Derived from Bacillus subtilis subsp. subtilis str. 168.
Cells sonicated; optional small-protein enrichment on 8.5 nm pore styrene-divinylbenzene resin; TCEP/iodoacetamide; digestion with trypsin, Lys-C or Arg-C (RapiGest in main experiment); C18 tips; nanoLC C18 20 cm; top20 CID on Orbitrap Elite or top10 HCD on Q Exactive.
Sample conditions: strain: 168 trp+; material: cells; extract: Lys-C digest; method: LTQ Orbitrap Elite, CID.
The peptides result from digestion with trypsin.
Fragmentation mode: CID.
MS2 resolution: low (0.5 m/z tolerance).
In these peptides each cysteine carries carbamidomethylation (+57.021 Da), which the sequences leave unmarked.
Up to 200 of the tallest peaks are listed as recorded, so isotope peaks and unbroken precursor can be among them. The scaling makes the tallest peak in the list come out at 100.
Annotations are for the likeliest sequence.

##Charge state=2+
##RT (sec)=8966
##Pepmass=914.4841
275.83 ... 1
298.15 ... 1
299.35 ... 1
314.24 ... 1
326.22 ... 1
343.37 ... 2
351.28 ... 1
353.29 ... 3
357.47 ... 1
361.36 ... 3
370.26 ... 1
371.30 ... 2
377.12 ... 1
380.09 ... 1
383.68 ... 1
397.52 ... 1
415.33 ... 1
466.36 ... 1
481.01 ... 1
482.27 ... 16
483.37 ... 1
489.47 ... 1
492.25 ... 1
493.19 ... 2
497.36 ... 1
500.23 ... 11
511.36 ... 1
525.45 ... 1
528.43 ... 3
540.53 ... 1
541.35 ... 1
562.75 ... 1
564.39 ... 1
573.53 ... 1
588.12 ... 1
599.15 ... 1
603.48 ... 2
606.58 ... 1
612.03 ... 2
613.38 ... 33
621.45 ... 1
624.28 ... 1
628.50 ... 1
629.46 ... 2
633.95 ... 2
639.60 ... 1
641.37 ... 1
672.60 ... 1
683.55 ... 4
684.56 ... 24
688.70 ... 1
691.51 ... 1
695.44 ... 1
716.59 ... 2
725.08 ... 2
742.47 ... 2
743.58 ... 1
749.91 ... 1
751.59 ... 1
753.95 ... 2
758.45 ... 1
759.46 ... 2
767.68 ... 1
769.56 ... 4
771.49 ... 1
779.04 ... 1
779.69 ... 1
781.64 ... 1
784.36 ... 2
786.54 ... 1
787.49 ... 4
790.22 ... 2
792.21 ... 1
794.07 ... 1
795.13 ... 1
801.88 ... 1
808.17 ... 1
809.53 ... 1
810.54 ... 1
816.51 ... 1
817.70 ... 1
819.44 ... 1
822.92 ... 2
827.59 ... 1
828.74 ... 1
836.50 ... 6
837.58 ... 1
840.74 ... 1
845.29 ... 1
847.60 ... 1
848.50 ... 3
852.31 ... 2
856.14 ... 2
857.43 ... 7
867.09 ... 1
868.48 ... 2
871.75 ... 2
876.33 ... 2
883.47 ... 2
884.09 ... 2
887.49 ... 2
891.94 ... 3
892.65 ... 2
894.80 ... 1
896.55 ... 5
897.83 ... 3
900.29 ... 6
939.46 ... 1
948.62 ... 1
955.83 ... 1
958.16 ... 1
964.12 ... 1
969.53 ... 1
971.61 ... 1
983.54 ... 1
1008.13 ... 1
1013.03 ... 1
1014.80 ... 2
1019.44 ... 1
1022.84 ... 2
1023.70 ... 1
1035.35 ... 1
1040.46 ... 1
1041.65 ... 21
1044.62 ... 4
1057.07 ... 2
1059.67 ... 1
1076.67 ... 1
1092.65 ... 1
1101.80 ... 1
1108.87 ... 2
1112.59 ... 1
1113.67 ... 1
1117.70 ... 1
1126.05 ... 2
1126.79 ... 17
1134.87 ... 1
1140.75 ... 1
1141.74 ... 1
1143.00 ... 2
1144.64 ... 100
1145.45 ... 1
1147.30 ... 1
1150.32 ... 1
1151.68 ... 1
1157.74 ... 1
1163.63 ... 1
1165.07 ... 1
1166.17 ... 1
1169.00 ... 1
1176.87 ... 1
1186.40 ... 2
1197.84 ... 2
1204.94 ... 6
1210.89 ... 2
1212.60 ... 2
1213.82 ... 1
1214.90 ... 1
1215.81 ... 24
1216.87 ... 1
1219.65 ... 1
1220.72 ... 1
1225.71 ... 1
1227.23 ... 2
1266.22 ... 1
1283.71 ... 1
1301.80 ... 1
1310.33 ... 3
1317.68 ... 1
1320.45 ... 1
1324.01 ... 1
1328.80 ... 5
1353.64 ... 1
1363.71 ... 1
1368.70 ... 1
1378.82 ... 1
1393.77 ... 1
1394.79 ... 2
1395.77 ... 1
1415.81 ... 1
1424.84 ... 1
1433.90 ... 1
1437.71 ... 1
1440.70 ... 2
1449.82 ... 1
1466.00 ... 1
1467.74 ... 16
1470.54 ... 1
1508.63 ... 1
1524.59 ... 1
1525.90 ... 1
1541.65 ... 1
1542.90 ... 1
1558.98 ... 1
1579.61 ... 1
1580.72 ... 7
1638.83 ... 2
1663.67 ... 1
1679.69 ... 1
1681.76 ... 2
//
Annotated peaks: 361.36 y3 +LTK, 1144.64 y10, 1215.81 y11 +A, 1328.80 y12 +L, 836.50 y15++ +ITE, 500.23 b4, 613.38 b5 +L, 684.56 b6 +A, 1467.74 b13, 1580.72 b14 +L, 1681.76 b15 +T, 1126.79 y10-H2O, 1197.84 y11-H2O, 353.29 b3-H2O, 482.27 b4-H2O, 892.65 b8-H2O, 483.37 b4-H2O iso1, 1145.45 y10 iso1, 1216.87 y11 iso1
Top hit: [+43.0058]-IITELAPEDDDLVLTK
Certainty: highly likely
Close rivals: none close
Elemental formula: C80H134N18O30
Calculated monoisotopic mass: 1826.9513 Da
Precursor mass error: +1.3 ppm
Matched intensity: 51%
Cleavages seen: 7 of 15
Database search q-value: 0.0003
Species: Bacillus subtilis
Residues the ladder does not order: I2-E4, P7-V13